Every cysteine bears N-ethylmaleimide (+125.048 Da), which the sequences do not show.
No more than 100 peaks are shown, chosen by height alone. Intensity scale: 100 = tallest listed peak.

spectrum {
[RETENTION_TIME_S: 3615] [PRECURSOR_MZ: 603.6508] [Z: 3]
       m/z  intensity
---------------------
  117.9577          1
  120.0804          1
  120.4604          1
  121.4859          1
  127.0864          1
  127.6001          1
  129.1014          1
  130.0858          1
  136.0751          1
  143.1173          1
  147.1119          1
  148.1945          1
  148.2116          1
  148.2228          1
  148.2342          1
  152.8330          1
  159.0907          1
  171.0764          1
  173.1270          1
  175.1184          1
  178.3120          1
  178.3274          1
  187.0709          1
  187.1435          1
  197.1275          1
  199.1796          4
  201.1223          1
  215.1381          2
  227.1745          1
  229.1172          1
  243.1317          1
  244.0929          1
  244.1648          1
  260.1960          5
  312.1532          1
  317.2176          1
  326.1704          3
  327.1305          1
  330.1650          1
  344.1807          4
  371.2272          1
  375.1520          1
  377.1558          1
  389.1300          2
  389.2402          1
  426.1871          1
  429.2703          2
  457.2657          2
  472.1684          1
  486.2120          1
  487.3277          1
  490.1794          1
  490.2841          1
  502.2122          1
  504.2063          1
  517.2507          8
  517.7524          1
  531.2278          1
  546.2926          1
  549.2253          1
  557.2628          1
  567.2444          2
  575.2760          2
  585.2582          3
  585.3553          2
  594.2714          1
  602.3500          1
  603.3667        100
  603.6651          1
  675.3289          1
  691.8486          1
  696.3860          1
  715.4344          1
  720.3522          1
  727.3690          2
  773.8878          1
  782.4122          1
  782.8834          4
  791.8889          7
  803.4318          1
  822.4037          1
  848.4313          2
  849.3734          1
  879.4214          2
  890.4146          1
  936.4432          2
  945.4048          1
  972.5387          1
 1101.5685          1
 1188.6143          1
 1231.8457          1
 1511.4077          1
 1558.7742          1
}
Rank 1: LLEAGHSEGEALDGLGLK - 0.99
Mods: none; Calculated monoisotopic mass: 1807.9316 Da; Precursor error: -0.6 ppm; Explained intensity: 17%; Protein: DNA-directed RNA polymerases I, II, and III subunit RPABC5 (AAT19DRAFT_11859, A0A061BAN5); Residues: 24-41; Observed mass: 1807.931 Da; Peptide ends: one end was not made by the enzyme; Stretches of unproven order: G5-H6, G9-A11, L12-D13, G14-L15
Fragment matches: 129.10 [y1-H2O] | 130.09 [y1-NH3] | 147.11 [y1] | 199.18 [a2] | 227.17 [b2] | 244.16 [y5++] | 260.20 [y2] | 317.22 [y3] | 487.33 [y5] | 691.85 [y14++] | 715.43 [y7] | 727.37 [y15++] | 782.88 [y16-H2O++] | 791.89 [y16++] | 848.43 [y17++] | 972.54 [y10] | 1101.57 [y11] | 1188.61 [y12]

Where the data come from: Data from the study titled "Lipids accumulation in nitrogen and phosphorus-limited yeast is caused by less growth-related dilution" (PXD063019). The study covers Yarrowia lipolytica and Rhodotorula toruloides. The sample: strain: IFO0880; material: cells; method: label-free data-dependent acquisition, Orbitrap Fusion Lumos. For digestion, trypsin was used. Fragmentation method: HCD.